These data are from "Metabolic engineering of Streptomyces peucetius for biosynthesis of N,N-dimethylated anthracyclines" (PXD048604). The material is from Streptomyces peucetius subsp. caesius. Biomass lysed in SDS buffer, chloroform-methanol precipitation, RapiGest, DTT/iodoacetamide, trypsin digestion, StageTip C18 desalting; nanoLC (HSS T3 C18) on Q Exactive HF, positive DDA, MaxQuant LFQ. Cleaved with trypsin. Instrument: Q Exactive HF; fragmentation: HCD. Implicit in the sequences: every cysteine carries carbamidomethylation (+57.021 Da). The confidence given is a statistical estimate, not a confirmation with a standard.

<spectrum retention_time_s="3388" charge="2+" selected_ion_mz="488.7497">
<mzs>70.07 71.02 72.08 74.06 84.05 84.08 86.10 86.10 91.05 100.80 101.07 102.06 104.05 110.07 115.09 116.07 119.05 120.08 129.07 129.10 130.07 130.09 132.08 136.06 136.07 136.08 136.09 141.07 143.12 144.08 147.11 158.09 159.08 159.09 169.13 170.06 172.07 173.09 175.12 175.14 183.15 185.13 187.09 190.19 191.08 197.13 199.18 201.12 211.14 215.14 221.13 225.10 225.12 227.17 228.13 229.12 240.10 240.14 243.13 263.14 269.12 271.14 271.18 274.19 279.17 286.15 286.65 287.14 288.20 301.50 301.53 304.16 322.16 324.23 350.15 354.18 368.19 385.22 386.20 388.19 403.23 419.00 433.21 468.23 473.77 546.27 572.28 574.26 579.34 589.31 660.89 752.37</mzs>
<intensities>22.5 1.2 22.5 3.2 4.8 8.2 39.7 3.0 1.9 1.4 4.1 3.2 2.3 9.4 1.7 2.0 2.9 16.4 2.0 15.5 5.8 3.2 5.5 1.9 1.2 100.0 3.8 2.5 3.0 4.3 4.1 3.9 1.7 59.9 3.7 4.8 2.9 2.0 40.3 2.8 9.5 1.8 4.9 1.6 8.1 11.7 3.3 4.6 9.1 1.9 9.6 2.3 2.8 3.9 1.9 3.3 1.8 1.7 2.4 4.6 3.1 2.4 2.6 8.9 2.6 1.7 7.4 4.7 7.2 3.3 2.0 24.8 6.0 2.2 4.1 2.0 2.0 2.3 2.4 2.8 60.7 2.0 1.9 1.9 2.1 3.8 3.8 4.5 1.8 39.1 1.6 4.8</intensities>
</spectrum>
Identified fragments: 175.12 y(1) +R | 304.16 y(2) +E | 403.23 y(3) +V | 589.31 y(4) +W | 752.37 y(5) +Y | 225.12 b(2) +[Gln->pyro-Glu]-QL | 388.19 b(3) +Y | 574.26 b(4) +W | 158.09 y(1)-NH3 | 286.15 y(2)-H2O | 287.14 y(2)-NH3 | 385.22 y(3)-H2O | 386.20 y(3)-NH3 | 572.28 y(4)-NH3 | 286.65 y(4)-NH3²⁺ | 84.05 a(1) | 197.13 a(2) | 546.27 a(4) | 201.12 internal-VE-CO | 229.12 internal-VE | 322.16 internal-YW-CO | 350.15 internal-YW | 72.08 imm. V | 86.10 imm. L/I | 101.07 imm. Q | 102.06 imm. E | 136.08 imm. Y | 159.09 imm. W
Suggested sequence: [Gln->pyro-Glu]-QLYWVER, probability 99%
Mods: cyclisation to pyroglutamate on the N-terminus | Chemical formula: C47H65N11O12 | Monoisotopic mass: 975.4814 Da | Precursor mass error: +3.5 ppm | Matched intensity: 64% | Cleavages seen: 5 of 6 | Source protein: SPOR domain-containing protein (OGH68_23805, A0ABY6IB07) | Organism: Streptomyces peucetius | Measured neutral mass: 975.485 Da